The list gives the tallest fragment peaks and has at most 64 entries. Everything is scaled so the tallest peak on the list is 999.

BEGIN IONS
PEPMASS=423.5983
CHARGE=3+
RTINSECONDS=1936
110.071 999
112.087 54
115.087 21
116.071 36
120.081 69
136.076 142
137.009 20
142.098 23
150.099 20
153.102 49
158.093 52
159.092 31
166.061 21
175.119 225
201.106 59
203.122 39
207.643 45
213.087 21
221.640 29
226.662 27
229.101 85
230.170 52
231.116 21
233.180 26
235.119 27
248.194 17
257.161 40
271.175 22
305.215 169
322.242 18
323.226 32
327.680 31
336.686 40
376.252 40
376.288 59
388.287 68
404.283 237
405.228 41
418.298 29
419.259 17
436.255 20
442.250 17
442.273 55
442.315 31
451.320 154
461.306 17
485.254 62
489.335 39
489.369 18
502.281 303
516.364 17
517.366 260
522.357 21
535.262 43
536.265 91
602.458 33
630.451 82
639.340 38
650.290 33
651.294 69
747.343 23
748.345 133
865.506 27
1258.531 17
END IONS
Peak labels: 175.119 is y_1 | 405.228 is y_3 | 502.281 is y_4 | 639.340 is y_5 | 865.506 is y_7 | 404.283 is b_1 | 517.366 is b_2 | 630.451 is b_3 | 158.093 is y_1-NH3 | 257.161 is y_2-NH3 | 485.254 is y_4-NH3 | 376.288 is a_1 | 489.369 is a_2 | 602.458 is a_3 | 201.106 is internal PM-CO | 203.122 is internal MV-CO | 229.101 is internal PM | 231.116 is internal MV | 235.119 is internal HP | 110.071 is immonium H | 112.087 is immonium R-NH3 | 305.215 is intact tag
First choice: [TMTpro]-VLLHPMVR, 99%
Modified residues: a TMTpro tag on the N-terminus; Calculated mass: 1267.7759 Da; Error: -2.3 ppm; Explained intensity: 63%; Protein: Valine--tRNA ligase, mitochondrial (VARS2, Q5ST30); Protein positions: 645-652; Species: Homo sapiens

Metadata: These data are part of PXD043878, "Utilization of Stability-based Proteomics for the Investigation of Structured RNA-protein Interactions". The sample was prepared from Homo sapiens. The sample: strain: LNCaP; material: nuclear lysate. The protease used was trypsin. The instrument was Orbitrap Exploris 480, and the fragmentation method was HCD.